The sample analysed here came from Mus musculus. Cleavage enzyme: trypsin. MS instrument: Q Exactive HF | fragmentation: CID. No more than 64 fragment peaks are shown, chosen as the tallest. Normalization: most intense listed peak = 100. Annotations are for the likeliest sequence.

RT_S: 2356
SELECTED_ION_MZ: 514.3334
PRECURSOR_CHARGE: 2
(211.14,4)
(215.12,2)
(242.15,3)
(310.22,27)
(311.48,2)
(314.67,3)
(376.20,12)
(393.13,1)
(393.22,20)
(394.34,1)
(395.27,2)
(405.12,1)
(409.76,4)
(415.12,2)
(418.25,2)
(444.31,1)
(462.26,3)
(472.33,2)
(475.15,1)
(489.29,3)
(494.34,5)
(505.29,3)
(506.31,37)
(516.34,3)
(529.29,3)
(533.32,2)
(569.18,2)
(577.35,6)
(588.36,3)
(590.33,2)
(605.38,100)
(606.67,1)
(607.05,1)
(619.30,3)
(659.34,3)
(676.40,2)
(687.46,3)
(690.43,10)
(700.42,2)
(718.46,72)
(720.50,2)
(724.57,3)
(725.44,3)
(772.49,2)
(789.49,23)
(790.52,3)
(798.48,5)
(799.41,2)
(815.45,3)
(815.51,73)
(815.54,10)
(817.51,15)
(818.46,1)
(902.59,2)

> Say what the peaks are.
[(393.22, "y3 +AFR"), (506.31, "y4 +I"), (605.38, "y5 +V"), (718.46, "y6 +L"), (815.51, "y7 +P"), (310.22, "b3 +LVP"), (376.20, "y3-NH3"), (489.29, "y4-NH3"), (588.36, "y5-NH3"), (798.48, "y7-NH3"), (211.14, "internal-PL"), (494.34, "internal-PLVIA")]

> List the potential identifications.
LVPLVIAFR
Estimated confidence: 0.99

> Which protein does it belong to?
Terminal uridylyltransferase 7 (Tut7, Q5BLK4), residues 433 to 441.

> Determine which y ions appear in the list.
y3, y4, y5, y6 and y7.

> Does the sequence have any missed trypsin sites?
None were missed.

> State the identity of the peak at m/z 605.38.
The ion y5 gives the peak at m/z 605.38; it corresponds to the last 5 residues (VIAFR), charge 1+.